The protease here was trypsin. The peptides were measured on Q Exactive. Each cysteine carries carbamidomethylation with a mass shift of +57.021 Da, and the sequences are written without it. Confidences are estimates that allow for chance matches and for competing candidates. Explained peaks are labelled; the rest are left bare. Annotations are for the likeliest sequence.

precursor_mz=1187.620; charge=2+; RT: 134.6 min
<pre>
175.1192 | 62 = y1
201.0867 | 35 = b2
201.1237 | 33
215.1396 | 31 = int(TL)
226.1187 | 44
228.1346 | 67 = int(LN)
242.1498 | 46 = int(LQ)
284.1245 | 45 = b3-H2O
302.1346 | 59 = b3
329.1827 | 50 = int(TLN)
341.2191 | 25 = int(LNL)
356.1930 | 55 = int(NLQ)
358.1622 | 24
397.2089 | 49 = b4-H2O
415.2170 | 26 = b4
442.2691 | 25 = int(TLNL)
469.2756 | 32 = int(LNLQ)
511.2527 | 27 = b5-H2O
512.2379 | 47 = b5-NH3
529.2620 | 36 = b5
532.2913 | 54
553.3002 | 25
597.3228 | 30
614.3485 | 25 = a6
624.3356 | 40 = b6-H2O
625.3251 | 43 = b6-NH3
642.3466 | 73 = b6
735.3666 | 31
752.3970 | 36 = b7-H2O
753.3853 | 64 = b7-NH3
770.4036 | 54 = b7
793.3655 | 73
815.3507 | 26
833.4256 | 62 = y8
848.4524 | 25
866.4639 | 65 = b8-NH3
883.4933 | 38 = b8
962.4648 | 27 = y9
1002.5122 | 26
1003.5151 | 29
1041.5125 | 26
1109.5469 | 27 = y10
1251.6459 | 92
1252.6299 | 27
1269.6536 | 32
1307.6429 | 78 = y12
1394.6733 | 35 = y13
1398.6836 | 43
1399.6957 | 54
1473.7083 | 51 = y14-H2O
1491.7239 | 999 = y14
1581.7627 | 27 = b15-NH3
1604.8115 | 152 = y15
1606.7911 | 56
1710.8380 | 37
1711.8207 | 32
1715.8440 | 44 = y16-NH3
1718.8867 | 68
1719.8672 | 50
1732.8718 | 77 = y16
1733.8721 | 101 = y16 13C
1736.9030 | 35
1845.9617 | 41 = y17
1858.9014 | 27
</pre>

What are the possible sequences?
{"AETLNLQIPSPTFEGSTGGWLR": "firm, 99%"}

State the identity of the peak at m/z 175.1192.
Assignment for m/z 175.1192: y1, i.e. the last residue (R), charge 1+.

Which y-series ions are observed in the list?
y1, y8, y9, y10, y12, y13, y14, y15, y16 and y17.